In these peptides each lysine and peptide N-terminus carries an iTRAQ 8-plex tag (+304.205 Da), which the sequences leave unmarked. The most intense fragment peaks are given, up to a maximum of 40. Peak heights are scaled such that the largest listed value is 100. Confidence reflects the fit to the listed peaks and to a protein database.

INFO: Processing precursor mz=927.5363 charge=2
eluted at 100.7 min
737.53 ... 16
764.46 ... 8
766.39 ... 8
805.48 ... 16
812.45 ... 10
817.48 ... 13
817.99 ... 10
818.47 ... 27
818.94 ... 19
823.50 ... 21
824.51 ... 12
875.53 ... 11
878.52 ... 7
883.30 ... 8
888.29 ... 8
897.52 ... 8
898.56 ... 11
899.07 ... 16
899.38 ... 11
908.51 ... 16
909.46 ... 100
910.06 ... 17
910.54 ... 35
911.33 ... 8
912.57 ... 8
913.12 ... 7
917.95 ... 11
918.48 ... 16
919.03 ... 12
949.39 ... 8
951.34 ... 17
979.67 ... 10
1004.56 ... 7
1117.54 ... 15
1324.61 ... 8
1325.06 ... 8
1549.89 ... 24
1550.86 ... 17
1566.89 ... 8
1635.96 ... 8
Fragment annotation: 875.53 [y7], 1004.56 [y8 +E], 1117.54 [y9 +I], 737.53 [b1 +K], 979.67 [b3 +IE], 1566.89 [b8], 1549.89 [b8-NH3], 918.48 [precursor-H2O^2], 1550.86 [b8-NH3 13C]
Putative peptide: KIESLEEEIR (high, 90%)
Modifications: only the fixed ones
Error: -7.5 ppm
Bond coverage: 4 of 9
Source protein: Glial fibrillary acidic protein (GFAP, P14136)

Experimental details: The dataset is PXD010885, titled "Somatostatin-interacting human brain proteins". The sample material stems from Homo sapiens. Experimental condition: material: brain frontal lobe extract; clinical group: non-dementia postmortem; extract: streptavidin affinity capture eluate with biotinylated somatostatin peptide baits; mixed baits: SST28, SST14, SST14Δ7–10 control. Cleaved with trypsin. The measurements used Orbitrap Fusion ETD as the mass spectrometer and CID for fragmentation. Fragment m/z values are accurate only to about 0.5.